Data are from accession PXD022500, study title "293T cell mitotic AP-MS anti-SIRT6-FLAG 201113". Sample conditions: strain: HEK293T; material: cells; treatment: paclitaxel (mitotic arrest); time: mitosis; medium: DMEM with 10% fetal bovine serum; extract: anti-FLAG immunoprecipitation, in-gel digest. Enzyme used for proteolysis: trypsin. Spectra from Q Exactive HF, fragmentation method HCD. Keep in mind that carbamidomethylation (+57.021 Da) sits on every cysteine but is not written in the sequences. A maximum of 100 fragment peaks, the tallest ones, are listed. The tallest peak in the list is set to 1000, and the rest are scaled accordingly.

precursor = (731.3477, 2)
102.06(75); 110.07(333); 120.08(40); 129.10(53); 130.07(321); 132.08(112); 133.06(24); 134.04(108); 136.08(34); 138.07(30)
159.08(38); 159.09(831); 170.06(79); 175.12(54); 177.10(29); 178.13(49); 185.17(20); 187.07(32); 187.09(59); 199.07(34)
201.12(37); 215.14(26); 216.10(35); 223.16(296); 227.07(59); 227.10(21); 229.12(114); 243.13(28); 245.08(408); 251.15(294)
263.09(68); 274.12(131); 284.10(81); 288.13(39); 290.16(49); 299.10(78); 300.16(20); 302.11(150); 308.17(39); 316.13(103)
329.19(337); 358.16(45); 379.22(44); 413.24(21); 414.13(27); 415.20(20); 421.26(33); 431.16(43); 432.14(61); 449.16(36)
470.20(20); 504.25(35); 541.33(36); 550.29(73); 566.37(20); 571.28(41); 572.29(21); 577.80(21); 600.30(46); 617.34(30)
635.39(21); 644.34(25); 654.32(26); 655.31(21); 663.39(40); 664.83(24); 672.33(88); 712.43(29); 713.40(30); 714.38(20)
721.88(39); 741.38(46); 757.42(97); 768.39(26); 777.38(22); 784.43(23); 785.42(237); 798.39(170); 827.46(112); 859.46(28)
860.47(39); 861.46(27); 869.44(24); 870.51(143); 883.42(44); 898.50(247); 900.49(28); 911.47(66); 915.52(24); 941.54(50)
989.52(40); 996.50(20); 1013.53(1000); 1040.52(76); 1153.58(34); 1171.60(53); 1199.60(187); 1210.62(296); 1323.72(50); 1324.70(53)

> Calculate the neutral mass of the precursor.
It comes to 1460.681 Da, via (m/z − 1.00728) × 2.

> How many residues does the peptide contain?
Peptide length = 12 residues.

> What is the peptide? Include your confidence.
GELRDTILDWED, secure

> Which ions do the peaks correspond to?
Imm-E at 102.06 | y1+ at 134.04 | a2+ at 159.08 | Imm-W at 159.09 | b2+ at 187.07 | y2-H2O+ at 245.08 | y2+ at 263.09 | b3+ at 300.16 | internal LDW at 415.20 | y3-H2O+ at 431.16 | y3+ at 449.16 | b5+ at 571.28 | b10++ at 600.30 | b6-H2O+ at 654.32 | b6-NH3+ at 655.31 | b11++ at 664.83 | b6+ at 672.33 | a7+ at 757.42 | b7-NH3+ at 768.39 | b7+ at 785.42 | a8+ at 870.51 | b8+ at 898.50 | b9-NH3+ at 996.50 | b9+ at 1013.53 | b10+ at 1199.60

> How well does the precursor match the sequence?
The error is +1.7 ppm, given a calculated m/z of 731.3464.

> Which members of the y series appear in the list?
y1, y2 and y3.